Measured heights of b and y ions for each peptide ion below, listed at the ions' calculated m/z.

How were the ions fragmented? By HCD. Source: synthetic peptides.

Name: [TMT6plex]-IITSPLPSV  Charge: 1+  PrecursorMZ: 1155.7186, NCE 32
BEGIN PEAKS
205.118 40 "y2"
302.171 789 "y3"
343.254 929 "b1"
415.255 40 "y4"
456.338 769 "b2"
512.308 110 "y5"
557.386 699 "b3"
599.340 30 "y6"
644.418 999 "b4"
741.471 60 "b5"
813.472 10 "y8"
854.555 400 "b6"
1038.640 10 "b8"
END PEAKS

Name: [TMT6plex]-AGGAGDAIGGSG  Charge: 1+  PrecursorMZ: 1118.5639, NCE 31
BEGIN PEAKS
301.207 170 "b1"
358.229 80 "b2"
415.250 90 "b3"
486.287 140 "b4"
543.309 90 "b5"
658.336 999 "b6"
729.373 579 "b7"
818.364 30 "y11"
842.457 460 "b8"
899.478 150 "b9"
956.500 110 "b10"
1043.532 100 "b11"
END PEAKS

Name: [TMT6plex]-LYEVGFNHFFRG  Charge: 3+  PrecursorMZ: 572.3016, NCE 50
BEGIN PEAKS
232.140 90 "y2"
332.172 50 "y5++"
343.254 999 "b1"
379.209 250 "y3"
491.238 20 "y8++"
506.318 709 "b2"
526.277 430 "y4"
635.360 889 "b3"
663.336 100 "y5"
734.429 100 "b4"
777.379 60 "y6"
791.450 130 "b5"
981.469 30 "y8"
END PEAKS

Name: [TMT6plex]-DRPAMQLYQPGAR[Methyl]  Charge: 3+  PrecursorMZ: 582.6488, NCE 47
BEGIN PEAKS
189.135 999 "y1"
207.627 40 "y4++"
251.153 80 "b2++"
260.172 60 "y2"
317.193 150 "y3"
335.198 60 "b4++"
345.197 310 "b1"
400.718 100 "b5++"
409.730 60 "y7++"
414.246 679 "y4"
464.747 689 "b6++"
501.298 70 "b2"
521.289 320 "b7++"
542.305 110 "y5"
602.821 130 "b8++"
666.850 40 "b9++"
669.388 70 "b4"
705.368 200 "y6"
800.429 100 "b5"
818.452 70 "y7"
928.487 130 "b6"
946.510 30 "y8"
1041.571 40 "b7"
1148.588 20 "y10"
1245.641 30 "y11"
END PEAKS

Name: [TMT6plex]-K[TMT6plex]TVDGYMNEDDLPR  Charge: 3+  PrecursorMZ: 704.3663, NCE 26
BEGIN PEAKS
175.119 119 "y1"
272.172 87 "y2"
294.218 43 "b1++"
344.742 54 "b2++"
385.256 576 "y3"
394.276 119 "b3++"
451.789 956 "b4++"
480.300 65 "b5++"
500.283 282 "y4"
561.832 163 "b6++"
615.310 65 "y5"
627.352 152 "b7++"
684.373 109 "b8++"
748.895 119 "b9++"
806.408 423 "b10++"
858.395 87 "y7"
863.922 999 "b11++"
902.571 33 "b4"
920.464 163 "b12++"
968.990 76 "b13++"
989.436 54 "y8"
1209.521 261 "y10"
1324.547 65 "y11"
END PEAKS

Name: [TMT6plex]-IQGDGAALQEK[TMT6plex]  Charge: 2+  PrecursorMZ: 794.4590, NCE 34
BEGIN PEAKS
343.254 829 "b1"
376.276 689 "y1"
471.313 450 "b2"
505.318 360 "y2"
528.334 70 "b3"
633.377 360 "y3"
643.361 999 "b4"
700.383 110 "b5"
746.461 210 "y4"
771.420 330 "b6"
817.498 230 "y5"
842.457 370 "b7"
888.535 40 "y6"
945.557 699 "y7"
955.541 220 "b8"
1060.584 80 "y8"
1083.600 160 "b9"
1117.605 270 "y9"
1212.642 110 "b10"
1245.664 220 "y10"
END PEAKS

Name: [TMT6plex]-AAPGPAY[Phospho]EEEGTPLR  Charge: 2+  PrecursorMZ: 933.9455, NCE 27
BEGIN PEAKS
175.119 90 "y1"
301.207 300 "b1"
372.244 999 "b2"
385.256 140 "y3"
469.297 30 "b3"
486.303 30 "y4"
526.319 90 "b4"
543.325 150 "y5"
671.290 10 "y11++"
672.367 60 "y6"
694.409 20 "b6"
748.327 130 "y13++"
783.845 90 "y14++"
801.410 30 "y7"
1066.481 30 "b8"
1195.523 40 "b9"
1324.566 60 "b10"
1341.572 40 "y11"
1398.594 40 "y12"
1482.635 20 "b12"
1495.646 330 "y13"
1566.684 60 "y14"
1692.772 20 "b14"
END PEAKS

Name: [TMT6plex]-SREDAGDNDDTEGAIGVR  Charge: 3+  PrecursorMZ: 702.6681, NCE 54
BEGIN PEAKS
175.119 999 "y1"
237.155 323 "b2++"
274.187 81 "y2"
301.677 121 "b3++"
317.202 282 "b1"
331.209 262 "y3"
359.190 706 "b4++"
394.709 50 "b5++"
423.219 71 "b6++"
444.293 141 "y4"
473.303 50 "b2"
480.733 414 "b7++"
515.330 71 "y5"
537.754 101 "b8++"
572.352 333 "y6"
595.268 161 "b9++"
602.346 81 "b3"
652.781 182 "b10++"
717.373 161 "b4"
845.431 40 "b6"
917.469 20 "y9"
960.458 101 "b7"
1074.501 20 "b8"
1189.528 20 "b9"
1304.555 20 "b10"
END PEAKS

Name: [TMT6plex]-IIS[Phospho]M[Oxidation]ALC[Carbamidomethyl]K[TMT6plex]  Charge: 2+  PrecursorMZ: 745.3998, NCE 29
BEGIN PEAKS
343.254 999 "b1"
376.276 370 "y1"
456.338 549 "b2"
536.306 370 "y2"
649.390 230 "y3"
720.428 220 "y4"
841.409 80 "b5"
867.463 210 "y5"
954.493 70 "b6"
1034.461 50 "y6"
END PEAKS

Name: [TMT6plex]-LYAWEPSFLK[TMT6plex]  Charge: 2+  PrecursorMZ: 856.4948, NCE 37
BEGIN PEAKS
343.254 589 "b1"
376.276 430 "y1"
410.760 10 "y5++"
489.360 190 "y2"
506.318 519 "b2"
577.355 609 "b3"
636.428 120 "y3"
723.460 80 "y4"
763.434 280 "b4"
820.513 999 "y5"
892.477 480 "b5"
949.556 160 "y6"
989.529 20 "b6"
1076.561 40 "b7"
1135.635 120 "y7"
1206.672 100 "y8"
1223.630 30 "b8"
1336.714 20 "b9"
1369.735 90 "y9"
END PEAKS

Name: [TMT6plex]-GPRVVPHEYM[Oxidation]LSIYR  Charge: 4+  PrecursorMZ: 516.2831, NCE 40
BEGIN PEAKS
175.119 500 "y1"
270.676 210 "b3++"
287.192 60 "b1"
320.211 150 "b4++"
324.870 310 "b7+++"
338.182 160 "y2"
367.884 380 "b8+++"
369.745 719 "b5++"
418.271 859 "b6++"
422.238 130 "b9+++"
451.266 200 "y3"
471.250 60 "b10+++"
486.801 999 "b7++"
538.298 629 "y4"
551.322 599 "b8++"
632.854 140 "b9++"
651.382 509 "y5"
706.371 40 "b10++"
738.482 100 "b5"
798.418 60 "y6"
835.535 50 "b6"
961.481 20 "y7"
972.594 20 "b7"
1101.637 20 "b8"
END PEAKS

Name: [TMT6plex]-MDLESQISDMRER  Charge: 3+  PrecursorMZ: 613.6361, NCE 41
BEGIN PEAKS
175.119 360 "y1"
230.635 30 "y3++"
296.155 759 "y4++"
304.162 90 "y2"
353.669 30 "y5++"
361.211 120 "b1"
397.185 30 "y6++"
453.727 30 "y7++"
476.238 999 "b2"
561.272 110 "y9++"
589.322 689 "b3"
591.303 200 "y4"
625.793 50 "y10++"
682.335 230 "y11++"
706.330 30 "y5"
718.364 819 "b4"
739.849 60 "y12++"
768.373 40 "b11++"
793.362 120 "y6"
805.396 350 "b5"
832.895 50 "b12++"
906.446 70 "y7"
933.455 220 "b6"
1034.505 20 "y8"
1121.537 30 "y9"
1248.598 80 "b9"
END PEAKS